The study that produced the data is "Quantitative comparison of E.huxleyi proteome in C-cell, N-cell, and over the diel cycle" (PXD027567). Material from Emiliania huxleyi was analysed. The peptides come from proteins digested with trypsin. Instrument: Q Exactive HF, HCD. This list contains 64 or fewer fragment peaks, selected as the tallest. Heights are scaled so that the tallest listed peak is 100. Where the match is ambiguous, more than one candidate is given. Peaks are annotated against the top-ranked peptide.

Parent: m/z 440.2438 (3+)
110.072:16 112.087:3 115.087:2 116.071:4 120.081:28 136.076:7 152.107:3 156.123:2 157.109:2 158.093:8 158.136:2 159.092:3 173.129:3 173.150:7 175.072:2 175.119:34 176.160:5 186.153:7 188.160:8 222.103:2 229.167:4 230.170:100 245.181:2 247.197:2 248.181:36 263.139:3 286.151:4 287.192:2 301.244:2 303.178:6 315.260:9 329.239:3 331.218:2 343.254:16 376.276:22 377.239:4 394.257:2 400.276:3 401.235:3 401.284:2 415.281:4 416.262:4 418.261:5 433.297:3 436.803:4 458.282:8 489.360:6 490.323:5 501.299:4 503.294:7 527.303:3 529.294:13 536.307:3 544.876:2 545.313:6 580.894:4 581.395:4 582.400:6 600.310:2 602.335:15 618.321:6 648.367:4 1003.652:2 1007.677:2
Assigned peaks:
y1 +R	175.119
y2 +Q	303.178
y3 +L	416.262
y4 +S	503.294
y5 +D	618.321
b1 +[+229.1629]-I	343.254
b2 +D	458.282
b3 +S	545.313
b4 +G	602.335
y1-H2O	157.109
y1-NH3	158.093
y2-NH3	286.151
y5-H2O	600.310
b3-H2O	527.303
a1	315.260
imm. R-NH3	112.087
whole tag	230.170
Sequence: [+229.1629]-IDSGVDSLQR
Assignment confidence: 99%
Close rivals: nothing close
Molecular formula: C52[13C]4H96N15[15N]O20
Error: +0.3 ppm
Explained intensity: 47%
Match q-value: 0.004
Measured neutral mass: 1317.710 Da